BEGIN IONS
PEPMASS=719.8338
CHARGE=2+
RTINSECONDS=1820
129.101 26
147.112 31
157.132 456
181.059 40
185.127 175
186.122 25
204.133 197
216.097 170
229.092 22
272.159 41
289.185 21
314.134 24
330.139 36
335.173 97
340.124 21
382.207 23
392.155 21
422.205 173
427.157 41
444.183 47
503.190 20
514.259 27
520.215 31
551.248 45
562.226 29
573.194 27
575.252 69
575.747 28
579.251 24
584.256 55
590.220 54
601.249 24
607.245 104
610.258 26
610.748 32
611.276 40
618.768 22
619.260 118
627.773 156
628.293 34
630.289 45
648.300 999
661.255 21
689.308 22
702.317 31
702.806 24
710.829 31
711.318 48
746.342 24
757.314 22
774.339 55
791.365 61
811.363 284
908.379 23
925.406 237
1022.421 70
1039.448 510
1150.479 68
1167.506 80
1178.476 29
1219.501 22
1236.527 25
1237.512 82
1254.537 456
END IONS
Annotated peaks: 648.300 [y6] | 1039.448 [y9] | 1254.537 [y11] | 157.132 [a2] | 811.363 [y7] | 925.406 [y8] | 204.133 [y2] | 185.127 [b2] | 422.205 [y4] | 216.097 [int(SQ)] | 627.773 [y11++] | 619.260 [y11-NH3++] | 335.173 [y3] | 1237.512 [y11-NH3] | 1167.506 [y10] | 1022.421 [y9-NH3] | 575.252 [y10-H2O++] | 1150.479 [y10-NH3] | 791.365 [b7] | 774.339 [b7-NH3] | 584.256 [y10++] | 711.318 [prec-NH3++] | 444.183 [int(SQNN)] | 630.289 [y6-H2O] | 551.248 [y5] | 272.159 [b3] | 611.276 [b6-NH3] | 330.139 [int(SQN)] | 710.829 [prec-H2O++] | 147.112 [y1] | 520.215 [int(QNNY)] | 575.747 [y10-NH3++] | 514.259 [b5] | 129.101 [y1-H2O] | 186.122 [y2-H2O] | 1236.527 [y11-H2O] | 314.134 [int(PES)] | 908.379 [y8-NH3] | 382.207 [b4-H2O] | 229.092 [int(NN)] | 618.768 [y11-H2O++] | 392.155 [int(NNY)]
Call: AISQNNYPESMGK
ID confidence: near certain
Modified residues: none
Formula: C60H95N17O22S
Precursor error: -1.9 ppm
Backbone bonds with an ion: 11 of 12
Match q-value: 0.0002
Order not shown by the fragments: A1-I2

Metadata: Species in the dataset: Yarrowia lipolytica and Rhodotorula toruloides. Sample conditions: strain: IFO0880; material: cells; method: label-free data-dependent acquisition, Orbitrap Fusion Lumos. The proteins underwent trypsin digestion. Method used for fragmentation: HCD.